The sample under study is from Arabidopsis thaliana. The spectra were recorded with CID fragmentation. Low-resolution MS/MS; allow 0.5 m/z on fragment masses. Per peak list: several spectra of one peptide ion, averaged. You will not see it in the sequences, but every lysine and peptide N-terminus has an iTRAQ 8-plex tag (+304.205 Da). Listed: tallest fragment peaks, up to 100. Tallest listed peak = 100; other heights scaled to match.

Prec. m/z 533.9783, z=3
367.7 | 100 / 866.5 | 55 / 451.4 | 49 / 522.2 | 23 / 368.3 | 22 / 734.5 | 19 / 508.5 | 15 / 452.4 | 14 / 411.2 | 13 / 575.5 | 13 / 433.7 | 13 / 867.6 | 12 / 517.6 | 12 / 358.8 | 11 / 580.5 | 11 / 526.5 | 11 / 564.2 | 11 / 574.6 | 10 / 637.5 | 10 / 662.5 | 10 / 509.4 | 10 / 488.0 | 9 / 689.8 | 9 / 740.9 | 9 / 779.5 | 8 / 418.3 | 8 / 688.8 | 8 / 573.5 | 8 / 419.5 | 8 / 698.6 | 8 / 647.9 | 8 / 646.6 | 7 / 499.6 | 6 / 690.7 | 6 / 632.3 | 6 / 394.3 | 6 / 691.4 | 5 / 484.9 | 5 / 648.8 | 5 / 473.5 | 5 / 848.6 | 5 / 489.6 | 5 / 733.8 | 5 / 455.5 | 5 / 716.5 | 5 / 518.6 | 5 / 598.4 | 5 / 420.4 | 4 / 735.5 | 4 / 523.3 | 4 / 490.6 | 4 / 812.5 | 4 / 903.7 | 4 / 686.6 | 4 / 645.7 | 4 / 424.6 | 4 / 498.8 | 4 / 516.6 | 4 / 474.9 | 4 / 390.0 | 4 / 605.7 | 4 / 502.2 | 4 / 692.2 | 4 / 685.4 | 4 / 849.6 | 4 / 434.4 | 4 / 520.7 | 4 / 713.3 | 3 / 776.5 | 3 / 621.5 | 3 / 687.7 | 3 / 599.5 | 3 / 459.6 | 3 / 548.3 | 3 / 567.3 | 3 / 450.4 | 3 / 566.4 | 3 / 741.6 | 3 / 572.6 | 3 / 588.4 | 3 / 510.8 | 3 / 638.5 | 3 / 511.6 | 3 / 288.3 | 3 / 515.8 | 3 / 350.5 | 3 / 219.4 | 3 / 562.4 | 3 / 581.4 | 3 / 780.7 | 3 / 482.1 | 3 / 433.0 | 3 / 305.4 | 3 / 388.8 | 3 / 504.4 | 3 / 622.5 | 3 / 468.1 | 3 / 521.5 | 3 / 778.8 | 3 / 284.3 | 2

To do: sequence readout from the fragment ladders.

With m/z 533.9783 and charge 3+, the precursor has a neutral mass of 1598.913 Da.

The y ladder begins at 19.018 (water plus a proton) and is read from the C-terminus:
y1 451.4: +432.4 = K(+304.21)
y2 580.5: +129.1 = E
y3 637.5: +57.0 = G
y4 734.5: +97.0 = P
Step from the last y ion to MH+: 865.4 = a gap consistent with E + K(+304.21), after taking off the terminal +304.21

b ions, from the N-terminus, starting at a proton (1.007):
b1 418.3: +417.3 = L/I with the terminal +304.21
b 779.5: +361.2 = residues not identified by this step
b 866.5: +87.0 = S

So far the sequence reads L<361.2>SPGEK, with masses in place of the unread parts. Read L as L or I.

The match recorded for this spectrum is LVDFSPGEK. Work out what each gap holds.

361.2: VDF, 361.164 by calculation
Whole peptide: calculated 1598.913 Da, measured 1598.913.

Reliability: confident
Matched peaks:
mz,ion
358.8,y_4-H2O++
367.7,y_4++
411.2,y_5++
418.3,b_1
433.7,b_5++
451.4,y_1
452.4,y_1 isotope
575.5,b_8++
580.5,y_2
581.4,y_2 isotope
637.5,y_3
638.5,y_3 isotope
734.5,y_4
735.5,y_4 isotope
779.5,b_4
780.7,b_4 isotope
866.5,b_5
867.6,b_5 isotope